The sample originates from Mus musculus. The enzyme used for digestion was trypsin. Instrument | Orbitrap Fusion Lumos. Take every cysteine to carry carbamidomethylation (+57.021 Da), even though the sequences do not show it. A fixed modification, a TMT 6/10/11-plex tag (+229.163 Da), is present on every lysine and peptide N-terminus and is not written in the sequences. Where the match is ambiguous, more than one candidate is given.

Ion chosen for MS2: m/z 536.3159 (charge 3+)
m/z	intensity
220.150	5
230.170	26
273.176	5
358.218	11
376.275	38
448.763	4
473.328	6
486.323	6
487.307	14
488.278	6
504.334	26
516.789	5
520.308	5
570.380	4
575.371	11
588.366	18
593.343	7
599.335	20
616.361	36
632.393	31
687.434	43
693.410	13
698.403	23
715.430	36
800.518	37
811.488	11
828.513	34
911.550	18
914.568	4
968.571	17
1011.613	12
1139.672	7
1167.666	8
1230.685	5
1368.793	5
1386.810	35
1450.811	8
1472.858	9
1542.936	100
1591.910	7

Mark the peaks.
376.275 is y1 +K; 504.334 is y2 +Q; 575.371 is y3 +A; 632.393 is y4 +G; 616.361 is b3 +RTE; 715.430 is b4 +V; 358.218 is b4++; 828.513 is b5 +L; 488.278 is b6++ +M[+15.9949]; 516.789 is b7++ +G; 486.323 is y2-H2O; 487.307 is y2-NH3; 599.335 is b3-NH3; 698.403 is b4-NH3; 811.488 is b5-NH3; 911.550 is b6-CH4SO; 968.571 is b7-CH4SO; 1167.666 is b9-CH4SO; 588.366 is a3; 687.434 is a4; 800.518 is a5; 230.170 is tag ion

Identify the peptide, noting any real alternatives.
RTEVLM[+15.9949]GAQK
How sure: 0.99
Runners-up: none close

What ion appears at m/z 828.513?
m/z 828.513, ion b5, the first 5 residues (RTEVL), charge 1+.

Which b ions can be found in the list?
b3, b4, b5, b6 and b7.

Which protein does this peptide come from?
Laminin subunit beta-2 (Lamb2, Q61292), residues 1368 to 1377.

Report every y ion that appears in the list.
y1, y2, y3 and y4.